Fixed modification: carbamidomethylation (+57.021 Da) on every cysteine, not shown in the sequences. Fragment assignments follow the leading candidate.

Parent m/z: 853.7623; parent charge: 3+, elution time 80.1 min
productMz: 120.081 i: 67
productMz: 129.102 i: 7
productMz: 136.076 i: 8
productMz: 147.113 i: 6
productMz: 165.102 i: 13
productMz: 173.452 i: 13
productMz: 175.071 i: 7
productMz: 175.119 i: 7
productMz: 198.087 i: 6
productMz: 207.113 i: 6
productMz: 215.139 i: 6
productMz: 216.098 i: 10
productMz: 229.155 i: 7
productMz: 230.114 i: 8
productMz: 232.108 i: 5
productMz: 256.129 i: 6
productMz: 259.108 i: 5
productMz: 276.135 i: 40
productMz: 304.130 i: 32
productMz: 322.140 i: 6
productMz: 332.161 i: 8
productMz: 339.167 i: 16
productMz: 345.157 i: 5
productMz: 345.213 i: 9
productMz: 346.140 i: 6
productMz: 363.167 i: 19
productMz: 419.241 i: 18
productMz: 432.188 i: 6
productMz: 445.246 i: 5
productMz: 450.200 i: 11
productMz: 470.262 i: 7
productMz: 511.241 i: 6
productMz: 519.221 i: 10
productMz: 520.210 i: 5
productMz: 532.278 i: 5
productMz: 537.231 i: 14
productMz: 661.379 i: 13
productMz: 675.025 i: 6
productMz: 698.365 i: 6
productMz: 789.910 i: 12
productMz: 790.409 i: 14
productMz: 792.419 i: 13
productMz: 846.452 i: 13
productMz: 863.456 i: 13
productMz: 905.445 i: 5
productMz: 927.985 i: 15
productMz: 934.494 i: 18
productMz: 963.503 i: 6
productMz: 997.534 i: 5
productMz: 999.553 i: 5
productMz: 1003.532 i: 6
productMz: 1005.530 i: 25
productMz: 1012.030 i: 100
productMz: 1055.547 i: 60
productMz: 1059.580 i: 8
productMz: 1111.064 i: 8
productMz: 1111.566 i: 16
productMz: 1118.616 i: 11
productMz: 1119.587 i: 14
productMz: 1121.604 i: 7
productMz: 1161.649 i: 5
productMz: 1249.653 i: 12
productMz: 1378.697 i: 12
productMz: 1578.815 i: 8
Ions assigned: 175.119 -> y1 +R; 419.241 -> y3 +PF; 661.379 -> y6 +GGK; 792.419 -> y7 +M; 863.456 -> y8 +A; 934.494 -> y9 +A; 1005.530 -> y10 +A; 1118.616 -> y11 +I; 1249.653 -> y12 +M; 1378.697 -> y13 +E; 1578.815 -> y15 +SI; 789.910 -> y15++; 846.452 -> y16++ +L; 927.985 -> y17++ +Y; 963.503 -> y18++ +A; 1012.030 -> y19++ +P; 1055.547 -> y20++ +S; 175.071 -> b2 +SS; 322.140 -> b3 +F; 450.200 -> b4 +Q; 537.231 -> b5 +S; 1111.064 -> y21-NH3++; 304.130 -> b3-H2O; 432.188 -> b4-H2O; 519.221 -> b5-H2O; 520.210 -> b5-NH3; 198.087 -> internal QS-H2O; 216.098 -> internal QS; 256.129 -> internal SPA; 276.135 -> internal FQ; 332.161 -> internal PAY; 345.157 -> internal AAAM; 363.167 -> internal SFQ; 445.246 -> internal PAYL; 532.278 -> internal PAYLS; 120.081 -> imm. F; 136.076 -> imm. Y; 790.409 -> y15++ isotope; 1111.566 -> y21-NH3++ isotope
Call: SSFQSPAYLSIEMIAAAMGGKPFR (confidence 0.99)
PTMs: none
Chemical formula: C115H179N29O33S2
Calculated mass: 2558.2662 Da
Precursor mass error: -0.4 ppm
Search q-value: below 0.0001
Observed mass: 2558.265 Da
Residues the ladder does not order: S10-I11, G19-K21, P22-F23

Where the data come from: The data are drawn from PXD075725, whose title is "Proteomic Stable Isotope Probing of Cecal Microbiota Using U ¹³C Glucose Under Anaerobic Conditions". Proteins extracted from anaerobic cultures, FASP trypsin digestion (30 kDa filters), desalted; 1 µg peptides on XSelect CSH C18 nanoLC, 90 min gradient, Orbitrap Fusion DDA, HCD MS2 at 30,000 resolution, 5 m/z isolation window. The peptides result from digestion with trypsin. Measured on Orbitrap Fusion Lumos (HCD).